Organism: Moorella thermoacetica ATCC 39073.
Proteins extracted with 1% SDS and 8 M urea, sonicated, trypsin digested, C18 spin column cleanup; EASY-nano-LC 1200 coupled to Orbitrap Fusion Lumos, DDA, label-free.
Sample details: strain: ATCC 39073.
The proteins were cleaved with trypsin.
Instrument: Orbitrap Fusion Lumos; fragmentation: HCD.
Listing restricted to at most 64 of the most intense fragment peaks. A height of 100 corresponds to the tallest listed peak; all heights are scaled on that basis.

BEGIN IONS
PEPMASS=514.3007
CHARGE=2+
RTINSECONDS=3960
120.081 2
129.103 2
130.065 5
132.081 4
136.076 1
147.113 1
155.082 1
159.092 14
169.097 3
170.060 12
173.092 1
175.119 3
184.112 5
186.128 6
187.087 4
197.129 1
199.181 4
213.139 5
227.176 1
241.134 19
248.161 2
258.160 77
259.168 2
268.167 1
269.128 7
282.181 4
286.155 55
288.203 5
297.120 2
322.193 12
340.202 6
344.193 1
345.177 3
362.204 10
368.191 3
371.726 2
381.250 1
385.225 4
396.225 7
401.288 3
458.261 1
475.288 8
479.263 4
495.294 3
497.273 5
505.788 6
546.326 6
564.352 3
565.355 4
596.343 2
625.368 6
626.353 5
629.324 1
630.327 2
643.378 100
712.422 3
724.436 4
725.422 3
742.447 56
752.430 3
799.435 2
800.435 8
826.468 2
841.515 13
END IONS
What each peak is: 147.113 = y1; 248.161 = y2; 362.204 = y3; 475.288 = y4; 546.326 = y5; 643.378 = y6; 322.193 = y6++; 742.447 = y7; 371.726 = y7++; 841.515 = y8; 286.155 = b2; 385.225 = b3; 129.103 = y1-H2O; 344.193 = y3-H2O; 345.177 = y3-NH3; 458.261 = y4-NH3; 625.368 = y6-H2O; 626.353 = y6-NH3; 724.436 = y7-H2O; 725.422 = y7-NH3; 258.160 = a2; 505.788 = precursor-NH3++; 169.097 = int PA; 197.129 = int VP; 268.167 = int VPA; 282.181 = int PAL; 381.250 = int VPAL; 396.225 = int PALN; 497.273 = int PALNT; 159.092 = imm. W
Likeliest peptide: WVVPALNTK (confidence 99%)
PTMs: none
Calculated mass: 1026.5862 Da
Share of listed intensity explained: 75%
Bond coverage: 8 of 8
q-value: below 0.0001